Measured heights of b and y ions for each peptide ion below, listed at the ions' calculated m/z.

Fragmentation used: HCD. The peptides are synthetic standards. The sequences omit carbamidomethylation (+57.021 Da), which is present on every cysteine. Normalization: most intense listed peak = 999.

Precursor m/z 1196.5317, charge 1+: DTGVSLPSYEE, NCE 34
148.060	10	y1
217.082	50	b2
274.103	70	b3
277.103	90	y2
373.172	80	b4
440.166	180	y3
460.204	90	b5
527.198	60	y4
573.288	70	b6
624.251	999	y5
737.335	70	y6

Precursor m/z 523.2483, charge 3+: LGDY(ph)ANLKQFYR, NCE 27
171.113	50	b2
175.119	30	y1
286.140	10	b3
338.182	20	y2
371.206	20	y5++
484.769	10	y7++
485.251	60	y3
520.288	30	y8++
613.309	150	y4
641.803	100	y9++
699.316	230	y10++
714.249	40	b6
727.827	999	y11++
741.404	60	y5
827.333	10	b7
854.488	20	y6
968.531	20	y7

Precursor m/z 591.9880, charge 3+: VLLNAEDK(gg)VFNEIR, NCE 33
175.119	130	y1
213.160	500	b2
288.203	250	y2
326.244	30	b3
339.682	20	y5++
417.246	120	y3
440.287	10	b4
510.285	40	y7++
511.324	20	b5
531.289	410	y4
567.799	40	y8++
632.320	30	y9++
640.366	10	b6
667.839	180	y10++
678.357	999	y5
679.359	260	b11++
724.860	180	y11++
755.393	20	b7
777.425	460	y6
781.402	160	y12++
837.944	30	y13++
997.531	20	b8
1019.563	120	y7
1134.590	200	y8
1263.633	120	y9
1334.670	90	y10
1448.713	30	y11

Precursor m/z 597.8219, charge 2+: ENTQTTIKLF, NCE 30
166.086	829	y1
244.093	430	b2
279.170	629	y2
345.140	160	b3
407.265	999	y3
473.199	50	b4
476.279	40	y8++
520.349	220	y4
574.247	50	b5
621.397	330	y5
675.294	40	b6
722.445	569	y6
788.378	70	b7
850.503	150	y7
916.473	30	b8
951.551	260	y8
1029.557	90	b9
1065.594	20	y9

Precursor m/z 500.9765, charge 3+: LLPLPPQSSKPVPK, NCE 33
147.113	20	y1
227.175	60	b2
244.166	160	y2
440.287	20	y4
484.282	120	y9++
532.809	999	y10++
589.351	20	y11++
637.877	20	y12++
742.446	20	y7
967.557	40	y9
1064.610	40	y10

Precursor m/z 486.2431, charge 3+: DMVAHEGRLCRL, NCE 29
132.102	60	y1
247.075	260	b2
346.143	80	b3
387.724	80	y6++
448.234	60	y3
452.245	80	y7++
520.775	330	y8++
556.293	999	y9++
605.827	869	y10++
671.348	20	y11++